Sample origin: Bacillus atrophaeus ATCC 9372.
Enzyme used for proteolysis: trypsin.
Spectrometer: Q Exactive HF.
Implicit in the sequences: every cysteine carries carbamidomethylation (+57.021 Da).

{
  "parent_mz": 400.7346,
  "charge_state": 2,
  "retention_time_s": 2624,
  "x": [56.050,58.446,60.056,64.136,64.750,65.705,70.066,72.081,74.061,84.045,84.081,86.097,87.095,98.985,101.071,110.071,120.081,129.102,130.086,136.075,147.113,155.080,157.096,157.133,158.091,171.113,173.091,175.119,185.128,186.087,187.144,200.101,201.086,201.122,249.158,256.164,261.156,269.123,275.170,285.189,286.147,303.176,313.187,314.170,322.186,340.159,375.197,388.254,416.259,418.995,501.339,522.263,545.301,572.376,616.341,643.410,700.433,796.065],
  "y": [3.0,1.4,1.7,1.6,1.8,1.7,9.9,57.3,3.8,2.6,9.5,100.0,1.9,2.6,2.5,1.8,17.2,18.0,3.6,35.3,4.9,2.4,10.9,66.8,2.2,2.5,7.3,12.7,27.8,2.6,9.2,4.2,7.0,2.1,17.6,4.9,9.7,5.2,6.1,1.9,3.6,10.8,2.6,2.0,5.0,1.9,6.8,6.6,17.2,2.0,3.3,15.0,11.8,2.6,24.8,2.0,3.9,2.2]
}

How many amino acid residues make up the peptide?
It has 8 residues.

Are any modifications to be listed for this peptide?
Negative.

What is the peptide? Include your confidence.
ALAELGAR - secure

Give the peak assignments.
175.119 -> y1, 303.176 -> y3, 416.259 -> y4, 545.301 -> y5, 616.341 -> y6, 185.128 -> b2, 256.164 -> b3, 158.091 -> y1-NH3, 286.147 -> y3-NH3, 157.133 -> a2, 171.113 -> int. LG, 173.091 -> int. AE-CO, 201.086 -> int. AE, 314.170 -> int. LAE, 84.045 -> E-H2O immonium, 86.097 -> L/I immonium

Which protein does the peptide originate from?
2,3-dihydro-2,3-dihydroxybenzoate dehydrogenase (BATR1942_13820, A0ABN3ZC78), residues 27 to 34.

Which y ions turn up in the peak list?
y1, y3, y4, y5 and y6.

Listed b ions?
b2 and b3.

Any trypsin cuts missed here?
Count: 0.